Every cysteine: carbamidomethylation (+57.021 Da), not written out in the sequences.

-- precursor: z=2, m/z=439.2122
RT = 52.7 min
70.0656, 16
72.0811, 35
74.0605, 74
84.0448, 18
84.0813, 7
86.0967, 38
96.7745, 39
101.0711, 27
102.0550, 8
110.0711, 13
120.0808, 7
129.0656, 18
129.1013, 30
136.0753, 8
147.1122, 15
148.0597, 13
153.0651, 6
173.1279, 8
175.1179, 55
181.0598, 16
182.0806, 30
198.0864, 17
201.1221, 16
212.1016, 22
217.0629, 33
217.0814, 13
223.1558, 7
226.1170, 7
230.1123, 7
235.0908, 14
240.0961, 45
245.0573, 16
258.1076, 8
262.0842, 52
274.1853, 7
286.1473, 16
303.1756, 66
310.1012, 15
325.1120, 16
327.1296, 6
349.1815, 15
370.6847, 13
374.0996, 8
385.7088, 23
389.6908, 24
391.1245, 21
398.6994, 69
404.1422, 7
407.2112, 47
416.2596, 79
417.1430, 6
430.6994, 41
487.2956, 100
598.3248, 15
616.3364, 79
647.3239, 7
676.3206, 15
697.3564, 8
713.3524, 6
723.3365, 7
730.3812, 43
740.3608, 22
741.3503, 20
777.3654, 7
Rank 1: M(+15.99)NEALQR (0.99)
PTMs: oxidation on M1 | Calculated mass: 876.4124 Da | Mass error: -2.9 ppm | Share of listed intensity explained: 49% | Backbone bonds with an ion: 6 of 6 | Neutral mass: 876.410 Da | Order not shown by the fragments: none
Peaks accounted for: y4 (487.2956) | y3 (416.2596) | y5 (616.3364) | y2 (303.1756) | y1 (175.1179) | b2 (262.0842) | precursor-CH4SO++ (407.2112) | y6 (730.3812) | precursor-NH3++ (430.6994) | imm L/I (86.0967) | imm Q (101.0711) | b3 (391.1245) | imm E-H2O (84.0448) | b2-CH4SO (198.0864) | b2-NH3 (245.0573) | y2-NH3 (286.1473) | y5-H2O (598.3248) | b3-NH3 (374.0996) | imm E (102.0550) | b3-CH4SO (327.1296) | y6-NH3 (713.3524)

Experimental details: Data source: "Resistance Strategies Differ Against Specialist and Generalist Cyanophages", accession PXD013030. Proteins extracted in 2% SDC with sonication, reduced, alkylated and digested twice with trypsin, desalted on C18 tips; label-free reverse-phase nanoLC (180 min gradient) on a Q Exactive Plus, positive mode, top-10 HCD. Experimental condition: organism: Synechococcus; treatment: cyanophage infection. The enzyme used for digestion was trypsin. Spectra were acquired by HCD fragmentation.